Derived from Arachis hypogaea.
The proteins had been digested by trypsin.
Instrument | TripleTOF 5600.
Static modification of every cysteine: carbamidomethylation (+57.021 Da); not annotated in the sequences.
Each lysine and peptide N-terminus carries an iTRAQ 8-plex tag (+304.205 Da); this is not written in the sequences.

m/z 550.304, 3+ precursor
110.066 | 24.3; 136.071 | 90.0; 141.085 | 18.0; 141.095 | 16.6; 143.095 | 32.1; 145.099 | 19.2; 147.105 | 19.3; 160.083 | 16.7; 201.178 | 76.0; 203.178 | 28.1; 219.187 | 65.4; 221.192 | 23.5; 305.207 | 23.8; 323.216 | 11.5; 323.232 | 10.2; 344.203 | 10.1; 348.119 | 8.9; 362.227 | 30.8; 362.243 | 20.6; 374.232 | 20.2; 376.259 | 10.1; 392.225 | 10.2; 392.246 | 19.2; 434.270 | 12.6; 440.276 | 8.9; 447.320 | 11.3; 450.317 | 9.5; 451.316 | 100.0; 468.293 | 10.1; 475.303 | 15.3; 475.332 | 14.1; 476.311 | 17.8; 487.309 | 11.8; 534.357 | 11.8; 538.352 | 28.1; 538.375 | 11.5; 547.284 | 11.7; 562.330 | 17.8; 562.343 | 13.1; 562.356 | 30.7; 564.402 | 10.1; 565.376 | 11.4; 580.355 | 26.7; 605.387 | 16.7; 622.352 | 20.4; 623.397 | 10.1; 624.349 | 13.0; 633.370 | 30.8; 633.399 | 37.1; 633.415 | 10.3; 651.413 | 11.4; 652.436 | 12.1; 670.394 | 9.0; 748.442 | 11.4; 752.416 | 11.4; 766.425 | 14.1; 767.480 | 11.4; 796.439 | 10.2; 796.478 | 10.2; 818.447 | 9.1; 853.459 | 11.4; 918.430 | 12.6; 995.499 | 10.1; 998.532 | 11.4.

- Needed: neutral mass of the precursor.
  Evaluating 3 × (m/z − 1.00728) gives 1647.890 Da.

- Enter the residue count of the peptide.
  Its length is 10 residues.

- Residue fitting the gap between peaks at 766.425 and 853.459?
  Gap: 87.034 | Match: serine (S) | Residue mass: 87.032

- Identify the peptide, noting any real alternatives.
  SIGAYSDAEK, 99%

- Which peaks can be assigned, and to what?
  451.316 is y1 | 633.399 is b4 | 562.356 is b3 | 580.355 is y2 | 392.246 is b1 | 766.425 is y4 | 534.357 is a3 | 487.309 is b2-H2O | 853.459 is y5 | 796.439 is b5

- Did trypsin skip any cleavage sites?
  Zero missed sites.

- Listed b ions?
  b1, b3, b4 and b5.

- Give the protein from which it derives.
  Large ribosomal subunit protein uL4 C-terminal domain-containing protein (Ahy_B02g059350, A0A445AGJ8), residues 178 to 187 (shared; other genes: 1).

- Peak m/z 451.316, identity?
  It is y1 at m/z 451.316: the last residue (K), charge 1+.